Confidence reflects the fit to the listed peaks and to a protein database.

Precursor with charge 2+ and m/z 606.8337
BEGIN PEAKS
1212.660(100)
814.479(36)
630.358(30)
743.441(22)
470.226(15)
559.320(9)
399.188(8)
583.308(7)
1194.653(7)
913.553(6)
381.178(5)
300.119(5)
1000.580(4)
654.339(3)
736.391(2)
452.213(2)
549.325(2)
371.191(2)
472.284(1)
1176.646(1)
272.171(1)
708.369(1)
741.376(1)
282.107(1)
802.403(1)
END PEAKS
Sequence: K[+86.0368]PSPSASPTVR
Posterior probability: 0.40
Observed mass: 1211.653 Da
Fragment annotation:
BEGIN PEAKS
1212.660(100) [parent]
814.479(36) [?]
630.358(30) [y6]
743.441(22) [?]
470.226(15) [?]
559.320(9) [y5]
399.188(8) [?]
583.308(7) [b5]
1194.653(7) [?]
913.553(6) [?]
381.178(5) [?]
300.119(5) [?]
1000.580(4) [?]
654.339(3) [b6]
736.391(2) [?]
452.213(2) [?]
549.325(2) [?]
371.191(2) [b7 2+]
472.284(1) [y4]
1176.646(1) [?]
272.171(1) [?]
708.369(1) [?]
741.376(1) [b7]
282.107(1) [?]
802.403(1) [?]
END PEAKS

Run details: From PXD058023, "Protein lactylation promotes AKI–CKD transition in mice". organism=Mus musculus. Recorded for this sample: material: kidney. Digestion enzyme: trypsin. Run on timsTOF Pro. Peaks come from MaxQuant's processed lists, in which most multiply charged fragments are given as 1+.